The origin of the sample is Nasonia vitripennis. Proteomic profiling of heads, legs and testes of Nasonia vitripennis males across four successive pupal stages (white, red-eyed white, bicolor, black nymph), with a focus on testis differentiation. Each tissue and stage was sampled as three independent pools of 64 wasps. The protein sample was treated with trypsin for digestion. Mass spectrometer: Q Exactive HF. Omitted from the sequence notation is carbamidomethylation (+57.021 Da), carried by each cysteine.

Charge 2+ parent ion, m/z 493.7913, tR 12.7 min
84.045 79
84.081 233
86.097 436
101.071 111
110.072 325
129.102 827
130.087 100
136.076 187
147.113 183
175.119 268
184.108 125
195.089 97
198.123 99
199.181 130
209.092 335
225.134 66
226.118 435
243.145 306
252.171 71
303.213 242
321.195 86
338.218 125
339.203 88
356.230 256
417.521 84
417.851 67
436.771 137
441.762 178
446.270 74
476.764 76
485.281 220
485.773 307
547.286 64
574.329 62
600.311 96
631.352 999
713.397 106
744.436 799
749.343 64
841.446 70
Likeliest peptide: NKLGQTVAR
Probability correct: 0.99
Modifications: none | Precursor error: +1.2 ppm | Explained intensity: 56% | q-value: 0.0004 | Observed mass: 985.568 Da
Peak annotations: 84.05 [immonium Q-17]; 84.08 [immonium K-17]; 86.10 [immonium L/I]; 101.07 [immonium Q]; 175.12 [y1]; 198.12 [b4-18^2]; 225.13 [b2-18]; 226.12 [b2-17]; 243.15 [b2]; 338.22 [b3-18]; 339.20 [b3-17]; 356.23 [b3]; 436.77 [y8^2]; 446.27 [y4]; 485.28 [parent-17^2]; 574.33 [y5]; 631.35 [y6]; 744.44 [y7]